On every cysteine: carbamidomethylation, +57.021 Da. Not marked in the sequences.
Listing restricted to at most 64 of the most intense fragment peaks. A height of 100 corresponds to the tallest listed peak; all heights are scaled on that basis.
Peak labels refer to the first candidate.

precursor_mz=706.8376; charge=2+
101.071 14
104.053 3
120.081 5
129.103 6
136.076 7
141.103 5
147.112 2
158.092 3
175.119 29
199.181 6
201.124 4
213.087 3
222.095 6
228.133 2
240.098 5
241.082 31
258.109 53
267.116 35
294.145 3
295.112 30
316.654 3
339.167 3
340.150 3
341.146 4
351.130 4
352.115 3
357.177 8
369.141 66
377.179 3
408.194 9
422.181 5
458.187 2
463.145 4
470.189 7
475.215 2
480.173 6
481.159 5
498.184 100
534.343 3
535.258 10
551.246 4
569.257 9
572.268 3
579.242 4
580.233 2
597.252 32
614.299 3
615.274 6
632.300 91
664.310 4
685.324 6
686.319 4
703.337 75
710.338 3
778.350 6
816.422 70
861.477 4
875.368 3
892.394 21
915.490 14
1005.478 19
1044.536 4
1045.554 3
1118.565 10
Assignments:
104.053	immonium M
136.076	immonium Y
158.092	y(1)-NH3
175.119	y(1)
267.116	a(2)
295.112	b(2)
339.167	int(NEI-H2O)
357.177	int(NEI)
408.194	b(3)
422.181	y(3)
535.258	y(4)
664.310	y(5)
778.350	y(6)
875.368	y(7)-NH3
892.394	y(7)
1005.478	y(8)
1118.565	y(9)
Shortlist: {"MYIINNEICSR": "99%"}
Mods: only the fixed ones; Chemical formula: C59H97N17O19S2; Bonds covered: 8 of 10; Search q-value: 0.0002

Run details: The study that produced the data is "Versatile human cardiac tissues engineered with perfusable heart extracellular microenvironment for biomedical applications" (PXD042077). The biological source of the sample is Sus scrofa domesticus. Recorded for this sample: material: decellularized heart extracellular matrix hydrogel. Protease: trypsin. Instrument: Q Exactive HF, HCD.